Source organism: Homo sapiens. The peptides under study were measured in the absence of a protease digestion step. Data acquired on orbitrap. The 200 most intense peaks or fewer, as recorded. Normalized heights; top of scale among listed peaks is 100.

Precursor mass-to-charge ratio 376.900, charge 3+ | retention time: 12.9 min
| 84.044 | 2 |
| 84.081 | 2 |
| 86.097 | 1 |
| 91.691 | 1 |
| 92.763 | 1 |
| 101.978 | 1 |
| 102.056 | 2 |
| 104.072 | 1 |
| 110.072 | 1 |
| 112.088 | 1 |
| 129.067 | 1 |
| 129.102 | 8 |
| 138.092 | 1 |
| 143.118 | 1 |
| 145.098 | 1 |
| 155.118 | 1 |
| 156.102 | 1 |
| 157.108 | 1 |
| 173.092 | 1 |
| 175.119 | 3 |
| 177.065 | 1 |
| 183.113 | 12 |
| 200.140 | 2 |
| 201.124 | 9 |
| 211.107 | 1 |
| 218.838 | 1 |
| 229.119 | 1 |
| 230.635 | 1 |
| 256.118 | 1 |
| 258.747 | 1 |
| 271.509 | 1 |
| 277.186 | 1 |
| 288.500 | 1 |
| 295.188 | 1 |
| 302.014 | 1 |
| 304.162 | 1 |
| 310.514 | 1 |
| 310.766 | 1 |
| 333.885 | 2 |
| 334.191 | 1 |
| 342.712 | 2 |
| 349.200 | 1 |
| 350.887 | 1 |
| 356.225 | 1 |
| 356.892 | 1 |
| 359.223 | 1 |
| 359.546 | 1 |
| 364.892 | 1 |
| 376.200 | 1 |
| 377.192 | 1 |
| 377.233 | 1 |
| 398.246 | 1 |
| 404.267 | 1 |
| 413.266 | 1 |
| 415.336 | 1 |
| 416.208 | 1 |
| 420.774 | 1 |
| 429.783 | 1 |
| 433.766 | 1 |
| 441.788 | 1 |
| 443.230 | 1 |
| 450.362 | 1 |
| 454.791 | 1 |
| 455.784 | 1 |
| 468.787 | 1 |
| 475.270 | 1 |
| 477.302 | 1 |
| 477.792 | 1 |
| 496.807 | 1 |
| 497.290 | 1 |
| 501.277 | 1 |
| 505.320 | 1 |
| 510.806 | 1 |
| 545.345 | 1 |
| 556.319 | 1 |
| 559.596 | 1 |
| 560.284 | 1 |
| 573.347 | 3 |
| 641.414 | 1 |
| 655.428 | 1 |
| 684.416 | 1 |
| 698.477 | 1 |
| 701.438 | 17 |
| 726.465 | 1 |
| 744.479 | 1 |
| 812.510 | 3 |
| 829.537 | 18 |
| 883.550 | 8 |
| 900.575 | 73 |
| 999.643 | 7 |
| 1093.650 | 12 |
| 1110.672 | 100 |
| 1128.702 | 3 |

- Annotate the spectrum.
  175.12 = y1, 304.16 = y2, 230.64 = y3^2, 573.35 = y4, 701.44 = y5, 829.54 = y6, 277.19 = y6^3, 900.58 = y7, 999.64 = y8, 333.89 = y8^3, 229.12 = b2, 413.27 = b7^2, 477.79 = b8^2, 157.11 = y1-18, 556.32 = y4-17, 684.42 = y5-17, 342.71 = y5-17^2, 812.51 = y6-17, 883.55 = y7-17, 441.79 = y7-18^2, 211.11 = b2-18, 404.27 = b7-18^2, 468.79 = b8-18^2, 102.06 = a1, 201.12 = a2, 200.14 = int. AK, 84.04 = immonium E-18, 84.08 = immonium K-17, 86.10 = immonium L/I, 112.09 = immonium R-17

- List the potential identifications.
  EVAKKIRER [99%]